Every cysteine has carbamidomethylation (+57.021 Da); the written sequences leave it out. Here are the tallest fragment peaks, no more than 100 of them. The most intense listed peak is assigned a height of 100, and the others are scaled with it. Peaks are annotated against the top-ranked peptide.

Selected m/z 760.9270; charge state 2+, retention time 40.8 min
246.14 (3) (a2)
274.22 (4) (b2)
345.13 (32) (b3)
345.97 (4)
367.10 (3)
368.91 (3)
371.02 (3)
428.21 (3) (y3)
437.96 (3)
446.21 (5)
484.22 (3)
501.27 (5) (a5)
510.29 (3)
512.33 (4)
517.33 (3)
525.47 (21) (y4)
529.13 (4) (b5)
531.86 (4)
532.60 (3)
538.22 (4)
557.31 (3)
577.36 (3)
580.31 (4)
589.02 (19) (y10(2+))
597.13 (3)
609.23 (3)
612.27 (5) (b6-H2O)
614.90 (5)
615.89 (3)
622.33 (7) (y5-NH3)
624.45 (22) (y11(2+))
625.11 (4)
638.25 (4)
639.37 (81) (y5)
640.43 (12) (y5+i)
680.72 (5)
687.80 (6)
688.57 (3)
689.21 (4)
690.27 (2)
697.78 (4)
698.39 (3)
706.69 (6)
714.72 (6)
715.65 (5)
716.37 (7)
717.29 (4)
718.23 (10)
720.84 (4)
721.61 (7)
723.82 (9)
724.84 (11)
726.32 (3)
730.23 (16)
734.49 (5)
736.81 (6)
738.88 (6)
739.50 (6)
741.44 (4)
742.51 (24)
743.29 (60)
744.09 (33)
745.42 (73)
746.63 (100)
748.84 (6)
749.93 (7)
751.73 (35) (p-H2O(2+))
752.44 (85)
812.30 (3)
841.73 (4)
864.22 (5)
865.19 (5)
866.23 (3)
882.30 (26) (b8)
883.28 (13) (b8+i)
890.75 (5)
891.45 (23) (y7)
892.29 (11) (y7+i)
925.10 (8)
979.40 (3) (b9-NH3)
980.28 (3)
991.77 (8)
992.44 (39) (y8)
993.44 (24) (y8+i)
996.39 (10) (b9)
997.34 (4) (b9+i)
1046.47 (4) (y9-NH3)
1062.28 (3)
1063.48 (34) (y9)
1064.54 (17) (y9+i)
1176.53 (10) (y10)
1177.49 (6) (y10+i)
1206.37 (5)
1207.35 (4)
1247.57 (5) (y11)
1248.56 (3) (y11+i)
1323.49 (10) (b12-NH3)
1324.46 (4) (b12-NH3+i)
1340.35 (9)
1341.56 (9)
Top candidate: CLALATHDNPLK[Label:13C(6)]R[Label:13C(6)] (prob. 99%)
Chemical formula: C52[13C]12H109N21O19S; Theoretical neutral mass: 1519.8332 Da; Bonds covered: 8 of 12; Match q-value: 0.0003; Protein match: Sarcoplasmic/endoplasmic reticulum calcium ATPase 2 (Atp2a2, O55143); Position in protein: 560-572; Organism: Mus musculus; Order not shown by the fragments: C1-L2, H7-D8, L11-R13

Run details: Material from Mus musculus was analysed. The sample: strain: TtT/GF; material: cultured cells; silac mix: vehicle (light) and SB431542 TGFβ receptor I inhibitor (heavy); fraction: fraction 20. The digesting enzyme was trypsin. The mass spectrometer was LTQ Orbitrap. Fragment m/z values are accurate only to about 0.5.